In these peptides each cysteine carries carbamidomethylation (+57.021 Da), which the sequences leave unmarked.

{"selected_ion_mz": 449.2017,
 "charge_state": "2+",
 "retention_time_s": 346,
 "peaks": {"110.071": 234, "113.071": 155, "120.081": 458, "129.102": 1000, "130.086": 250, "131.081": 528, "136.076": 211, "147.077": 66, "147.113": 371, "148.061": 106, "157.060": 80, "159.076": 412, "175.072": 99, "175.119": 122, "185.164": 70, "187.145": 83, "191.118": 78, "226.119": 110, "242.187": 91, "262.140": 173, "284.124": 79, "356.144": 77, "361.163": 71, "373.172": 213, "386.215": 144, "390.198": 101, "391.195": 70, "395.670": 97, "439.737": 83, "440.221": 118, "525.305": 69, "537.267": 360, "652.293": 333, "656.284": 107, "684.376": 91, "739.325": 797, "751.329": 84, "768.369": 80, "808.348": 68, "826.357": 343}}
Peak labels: y1 +K 147.113; y2 +D 262.140; y3 +Q 390.198; y4 +F 537.267; y5 +D 652.293; y6 +S 739.325; y7 +S 826.357; b2 +AS 159.076; y1-18 129.102; y1-17 130.086; y3-17 373.172; y6-18^2 361.163; y7-18 808.348; a2 131.081; internal SS-28 147.077; internal SS-18 157.060; internal SS 175.072; imm. F 120.081
Proposed sequence: ASSDFQDK 0.99
Calculated mass: 896.3876 Da; Bond coverage: 7 of 7; Observed mass: 896.389 Da

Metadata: This one is from Scophthalmus maximus. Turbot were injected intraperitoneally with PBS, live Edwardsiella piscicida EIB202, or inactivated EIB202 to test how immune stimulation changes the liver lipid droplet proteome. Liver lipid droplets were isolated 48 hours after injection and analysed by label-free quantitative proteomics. Liver homogenised in sucrose buffer, lipid droplets purified by ultracentrifugation and washing, proteins extracted; 4D label-free LC-MS/MS on Q Exactive HF. The proteins had been digested by trypsin. The mass spectrometer used was Q Exactive HF, with HCD as the fragmentation method.